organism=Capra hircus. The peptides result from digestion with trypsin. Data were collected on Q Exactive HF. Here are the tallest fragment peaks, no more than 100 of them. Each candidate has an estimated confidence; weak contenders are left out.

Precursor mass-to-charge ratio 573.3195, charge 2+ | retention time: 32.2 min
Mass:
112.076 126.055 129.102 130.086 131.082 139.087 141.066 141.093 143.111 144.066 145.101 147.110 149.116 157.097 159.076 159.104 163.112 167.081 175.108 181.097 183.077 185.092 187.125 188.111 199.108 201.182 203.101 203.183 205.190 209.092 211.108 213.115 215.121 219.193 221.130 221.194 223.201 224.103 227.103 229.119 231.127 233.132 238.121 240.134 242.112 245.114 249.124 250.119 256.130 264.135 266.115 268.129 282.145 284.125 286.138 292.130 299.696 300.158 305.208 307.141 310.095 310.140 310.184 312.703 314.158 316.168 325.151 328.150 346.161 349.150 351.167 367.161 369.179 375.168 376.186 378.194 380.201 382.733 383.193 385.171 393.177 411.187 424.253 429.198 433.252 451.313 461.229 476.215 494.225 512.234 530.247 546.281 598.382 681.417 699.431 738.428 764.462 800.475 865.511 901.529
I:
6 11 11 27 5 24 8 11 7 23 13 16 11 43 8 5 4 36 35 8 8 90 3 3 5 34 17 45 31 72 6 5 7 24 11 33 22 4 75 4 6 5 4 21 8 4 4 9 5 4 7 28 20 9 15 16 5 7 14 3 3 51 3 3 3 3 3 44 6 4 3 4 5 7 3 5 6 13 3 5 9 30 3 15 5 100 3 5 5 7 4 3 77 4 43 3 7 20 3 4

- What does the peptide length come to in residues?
  Residues: 7.

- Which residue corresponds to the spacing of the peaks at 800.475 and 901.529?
  Measured gap 101.054 versus residue mass 101.048: a match to threonine (T).

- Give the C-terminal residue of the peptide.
  K, lysine.

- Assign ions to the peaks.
  451.313: y1 +K(itraq8) | 598.382: y2 +F | 699.431: y3 +T | 800.475: y4 +T | 901.529: y5 +T | 144.066: b1 +(ac)-T | 245.114: b2 +T | 346.161: b3 +T | 681.417: y3-H2O | 227.103: b2-H2O | 328.150: b3-H2O | 429.198: b4-H2O | 530.247: b5-H2O

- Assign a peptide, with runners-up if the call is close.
  - (ac)-TTTTTFK(itraq8): 0.99

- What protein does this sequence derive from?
  Jupiter microtubule associated homolog 1 (JPT1, A0A452FHS3), residues 2 to 8.